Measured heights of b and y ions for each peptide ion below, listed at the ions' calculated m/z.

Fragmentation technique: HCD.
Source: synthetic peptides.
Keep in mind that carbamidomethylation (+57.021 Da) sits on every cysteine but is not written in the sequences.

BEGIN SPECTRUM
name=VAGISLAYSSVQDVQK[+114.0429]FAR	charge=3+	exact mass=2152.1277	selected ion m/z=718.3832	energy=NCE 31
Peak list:
171.11	65 <b2>
175.12	23 <y1>
228.13	100 <b3>
246.16	21 <y2>
341.22	15 <b4>
393.22	34 <y3>
428.25	10 <b5>
431.75	3 <y6²⁺>
489.26	3 <y7²⁺>
541.33	4 <b6>
553.29	7 <y8²⁺>
602.83	9 <y9²⁺>
612.37	8 <b7>
635.36	34 <y4>
689.86	29 <y11²⁺>
763.42	57 <y5>
771.39	41 <y12²⁺>
806.91	38 <y13²⁺>
862.49	34 <y6>
906.97	31 <y15²⁺>
963.51	3 <y16²⁺>
977.52	60 <y7>
992.02	12 <y17²⁺>
1027.54	6 <y18²⁺>
1105.57	87 <y8>
1204.64	21 <y9>
1291.65	29 <b13>
1378.71	38 <y11>
1541.77	15 <y12>
1612.81	8 <y13>
END SPECTRUM

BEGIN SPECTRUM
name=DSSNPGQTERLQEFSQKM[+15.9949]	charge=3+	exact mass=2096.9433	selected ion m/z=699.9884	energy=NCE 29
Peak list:
166.05	6 <y1>
203.07	13 <b2>
290.10	2 <b3>
294.15	6 <y2>
404.14	6 <b4>
422.21	2 <y3>
509.24	4 <y4>
591.80	2 <y9²⁺>
656.31	7 <y5>
657.31	2 <b12²⁺>
706.85	14 <y11²⁺>
770.87	4 <y12²⁺>
785.35	4 <y6>
799.39	15 <y13²⁺>
847.91	100 <y14²⁺>
904.93	9 <y15²⁺>
913.41	2 <y7>
948.45	9 <y16²⁺>
END SPECTRUM

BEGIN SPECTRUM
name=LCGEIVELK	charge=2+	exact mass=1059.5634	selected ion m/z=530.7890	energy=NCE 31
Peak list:
147.11	8 <y1>
260.20	19 <y2>
274.12	28 <b2>
331.14	3 <b3>
389.24	13 <y3>
460.19	9 <b4>
474.25	21 <y8²⁺>
488.31	17 <y4>
573.27	1 <b5>
601.39	15 <y5>
730.43	7 <y6>
787.46	100 <y7>
801.38	3 <b7>
947.49	46 <y8>
END SPECTRUM

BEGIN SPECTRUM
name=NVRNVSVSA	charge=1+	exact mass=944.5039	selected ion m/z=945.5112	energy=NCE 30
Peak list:
214.12	85 <b2>
370.22	100 <b3>
484.26	59 <b4>
583.33	36 <b5>
670.36	22 <b6>
732.40	32 <y7>
769.43	65 <b7>
856.46	54 <b8>
END SPECTRUM

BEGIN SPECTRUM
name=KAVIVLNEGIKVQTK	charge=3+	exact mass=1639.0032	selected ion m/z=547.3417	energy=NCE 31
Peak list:
147.11	100 <y1>
200.14	32 <b2>
248.16	28 <y2>
299.21	20 <b3>
302.19	8 <y5²⁺>
376.22	16 <y3>
387.25	24 <y7²⁺>
412.29	16 <b4>
451.77	8 <y8²⁺>
475.29	32 <y4>
508.79	24 <y9²⁺>
511.36	36 <b5>
565.33	56 <y10²⁺>
603.38	36 <y5>
614.87	76 <y11²⁺>
624.44	12 <b6>
671.41	60 <y12²⁺>
716.47	8 <y6>
720.94	60 <y13²⁺>
738.49	8 <b7>
756.46	56 <y14²⁺>
773.49	32 <y7>
902.53	12 <y8>
924.55	8 <b9>
1016.57	24 <y9>
1129.66	16 <y10>
1228.73	12 <y11>
END SPECTRUM